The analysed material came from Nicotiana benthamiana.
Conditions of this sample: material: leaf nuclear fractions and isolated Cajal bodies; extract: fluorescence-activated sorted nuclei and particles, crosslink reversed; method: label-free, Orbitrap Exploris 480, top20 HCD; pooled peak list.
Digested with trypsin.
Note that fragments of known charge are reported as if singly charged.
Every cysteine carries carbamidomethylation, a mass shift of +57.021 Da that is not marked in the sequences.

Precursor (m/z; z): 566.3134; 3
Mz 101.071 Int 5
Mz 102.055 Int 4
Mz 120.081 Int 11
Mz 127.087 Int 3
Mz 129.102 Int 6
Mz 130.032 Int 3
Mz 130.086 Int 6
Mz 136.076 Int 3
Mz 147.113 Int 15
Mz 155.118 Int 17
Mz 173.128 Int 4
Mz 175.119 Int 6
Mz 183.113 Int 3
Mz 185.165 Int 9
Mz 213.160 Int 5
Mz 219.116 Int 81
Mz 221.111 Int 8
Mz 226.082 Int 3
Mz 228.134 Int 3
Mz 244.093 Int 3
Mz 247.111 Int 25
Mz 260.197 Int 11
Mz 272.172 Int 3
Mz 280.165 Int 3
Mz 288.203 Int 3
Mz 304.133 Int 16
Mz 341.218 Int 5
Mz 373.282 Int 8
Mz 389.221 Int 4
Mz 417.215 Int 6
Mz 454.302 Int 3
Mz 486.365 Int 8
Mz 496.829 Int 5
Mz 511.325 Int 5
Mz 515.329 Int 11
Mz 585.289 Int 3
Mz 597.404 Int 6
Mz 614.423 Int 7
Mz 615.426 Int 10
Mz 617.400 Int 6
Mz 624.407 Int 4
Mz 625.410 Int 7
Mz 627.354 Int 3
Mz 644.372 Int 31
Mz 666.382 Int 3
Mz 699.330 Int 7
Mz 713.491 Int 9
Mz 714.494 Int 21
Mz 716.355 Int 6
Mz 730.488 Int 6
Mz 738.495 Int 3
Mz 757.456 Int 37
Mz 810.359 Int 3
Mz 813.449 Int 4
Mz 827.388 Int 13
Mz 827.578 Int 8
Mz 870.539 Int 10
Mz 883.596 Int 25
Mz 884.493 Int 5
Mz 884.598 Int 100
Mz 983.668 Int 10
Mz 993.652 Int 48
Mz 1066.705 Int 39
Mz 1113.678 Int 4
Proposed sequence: LVQDENQLLENILR - firm
Modified residues: none | Calculated monoisotopic mass: 1695.9155 Da | Backbone bonds with an ion: 10 of 13 | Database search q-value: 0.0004 | Order taken from the database: L1-V2, D4-E5, N11-I12
Labelled peaks: Imm-Q (101.071) | Imm-E (102.055) | y(1) (175.119) | a(2) (185.165) | b(2) (213.160) | y(2) (288.203) | b(3) (341.218) | y(4) (515.329) | b(5) (585.289) | y(5) (644.372) | b(6) (699.330) | y(6) (757.456) | b(7)-NH3 (810.359) | b(7) (827.388) | y(7) (870.539)